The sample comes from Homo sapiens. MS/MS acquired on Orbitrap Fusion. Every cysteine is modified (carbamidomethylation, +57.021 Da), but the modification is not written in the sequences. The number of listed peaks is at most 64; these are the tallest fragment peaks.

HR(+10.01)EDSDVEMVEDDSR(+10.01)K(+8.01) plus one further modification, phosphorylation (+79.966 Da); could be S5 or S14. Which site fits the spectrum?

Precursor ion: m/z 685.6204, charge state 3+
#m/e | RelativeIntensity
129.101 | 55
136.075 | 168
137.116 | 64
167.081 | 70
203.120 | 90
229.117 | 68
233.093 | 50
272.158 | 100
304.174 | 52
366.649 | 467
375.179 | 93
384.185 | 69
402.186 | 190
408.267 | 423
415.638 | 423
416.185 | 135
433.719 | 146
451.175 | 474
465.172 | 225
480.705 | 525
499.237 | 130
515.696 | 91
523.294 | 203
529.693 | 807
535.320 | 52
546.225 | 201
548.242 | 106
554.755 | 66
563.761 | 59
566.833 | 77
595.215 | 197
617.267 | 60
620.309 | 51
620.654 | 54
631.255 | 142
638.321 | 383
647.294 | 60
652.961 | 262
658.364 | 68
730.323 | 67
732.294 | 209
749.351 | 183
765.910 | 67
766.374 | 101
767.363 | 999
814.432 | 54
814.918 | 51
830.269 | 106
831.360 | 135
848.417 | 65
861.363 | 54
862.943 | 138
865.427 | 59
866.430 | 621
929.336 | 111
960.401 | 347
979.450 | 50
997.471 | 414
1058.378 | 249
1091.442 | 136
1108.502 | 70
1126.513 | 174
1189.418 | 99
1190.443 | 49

It is S5, and not S14, that fits b8^2 at 529.693, y6 at 767.363 and y7 at 866.430. HR(+10.01)EDS(+79.97)DVEMVEDDSR(+10.01)K(+8.01), modified at S5.

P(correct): 0.99
Peak identities: 137.116 is y1-H2O | 229.117 is internal VE | 304.174 is b2 | 366.649 is b6-H3PO4^2 | 375.179 is y6-H2O^2 | 384.185 is y6^2 | 408.267 is y3 | 415.638 is b6^2 | 433.719 is y7^2 | 465.172 is b7^2 | 480.705 is b8-H3PO4^2 | 499.237 is y8^2 | 523.294 is y4 | 529.693 is b8^2 | 546.225 is b9-H3PO4^2 | 548.242 is b4 | 554.755 is y9-H2O^2 | 563.761 is y9^2 | 595.215 is b9^2 | 617.267 is b5-H3PO4 | 620.309 is y5-H2O | 638.321 is y5 | 652.961 is prec-H3PO4^3 | 732.294 is b6-H3PO4 | 749.351 is y6-H2O | 767.363 is y6 | 830.269 is b6 | 831.360 is b7-H3PO4 | 848.417 is y7-H2O | 866.430 is y7 | 929.336 is b7 | 960.401 is b8-H3PO4 | 997.471 is y8 | 1058.378 is b8 | 1091.442 is b9-H3PO4 | 1108.502 is y9-H2O | 1126.513 is y9 | 1189.418 is b9